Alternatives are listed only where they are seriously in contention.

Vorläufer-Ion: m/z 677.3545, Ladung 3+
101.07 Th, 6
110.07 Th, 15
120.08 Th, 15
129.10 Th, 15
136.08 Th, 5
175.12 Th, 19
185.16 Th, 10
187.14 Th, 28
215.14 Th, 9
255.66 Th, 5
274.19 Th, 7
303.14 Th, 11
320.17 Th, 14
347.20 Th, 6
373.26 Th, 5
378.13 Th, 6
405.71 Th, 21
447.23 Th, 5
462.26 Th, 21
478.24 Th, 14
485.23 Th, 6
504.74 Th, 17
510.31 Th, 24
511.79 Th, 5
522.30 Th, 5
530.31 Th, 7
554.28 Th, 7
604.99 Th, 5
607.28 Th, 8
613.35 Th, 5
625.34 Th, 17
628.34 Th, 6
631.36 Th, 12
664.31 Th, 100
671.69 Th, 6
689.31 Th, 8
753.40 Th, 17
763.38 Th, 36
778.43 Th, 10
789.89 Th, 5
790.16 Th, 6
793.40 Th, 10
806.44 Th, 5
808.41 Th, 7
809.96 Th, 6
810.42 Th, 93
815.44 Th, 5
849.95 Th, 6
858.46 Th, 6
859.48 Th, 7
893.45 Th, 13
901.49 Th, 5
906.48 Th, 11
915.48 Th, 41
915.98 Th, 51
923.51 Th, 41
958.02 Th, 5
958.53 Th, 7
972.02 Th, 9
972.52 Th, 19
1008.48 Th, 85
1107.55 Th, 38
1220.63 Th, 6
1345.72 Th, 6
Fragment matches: y1 +R (175.12), y2 +V (274.19), y3 +V (373.26), y4 +H (510.31), y4++ (255.66), y5 +D (625.34), y6 +Q (753.40), y7 +G (810.42), y7++ (405.71), y8 +L (923.51), y8++ (462.26), y9++ +V (511.79), b2 +YR (320.17), b4 +PL (530.31), b5 +T (631.36), b6 +F (778.43), b7 +D (893.45), b7++ (447.23), b8 +D (1008.48), b8++ (504.74), b9 +V (1107.55), b9++ (554.28), b10 +L (1220.63), y7-NH3 (793.40), y8-NH3 (906.48), b2-NH3 (303.14), b5-H2O (613.35), int. FDD (378.13), int. PLTFDD (689.31), Q immonium (101.07), H immonium (110.07), F immonium (120.08), Y immonium (136.08)
ID: YRPLTFDDVLGQDHVVR, probability 0.99
Mods: none
Formula: C91H140N26O27
Monoisotopic mass: 2029.0381 Da
Precursor mass error: +1.7 ppm
Source protein: DNA polymerase III subunit gamma/tau (dnaX, B2URG8)
Residues whose order the peaks leave open: Y1-R2, P3-L4
Probable second peptide in the scan: TITGIAKEIGHSHPSVSNIVGEMTAR, charge 4, m/z 677.10; its peaks: b2 (215.14), y3 (347.20), y4 (478.24), y5 (607.28), y6 (664.31), y7 (763.38), b13 (1345.72)

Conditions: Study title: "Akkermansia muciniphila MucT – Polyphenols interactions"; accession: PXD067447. The material is from Akkermansia muciniphila ATCC BAA-835. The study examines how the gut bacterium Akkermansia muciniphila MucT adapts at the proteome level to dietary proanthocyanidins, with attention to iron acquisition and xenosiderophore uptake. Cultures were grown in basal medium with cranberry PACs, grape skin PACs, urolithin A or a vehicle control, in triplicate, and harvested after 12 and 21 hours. Experimental condition: strain: MucT (ATCC BAA-835); material: cells; medium: basal medium; treatment: vehicle control; time: 21 h. Proteins were proteolysed with trypsin. Instrument: Orbitrap Exploris 480 (fragmentation by HCD).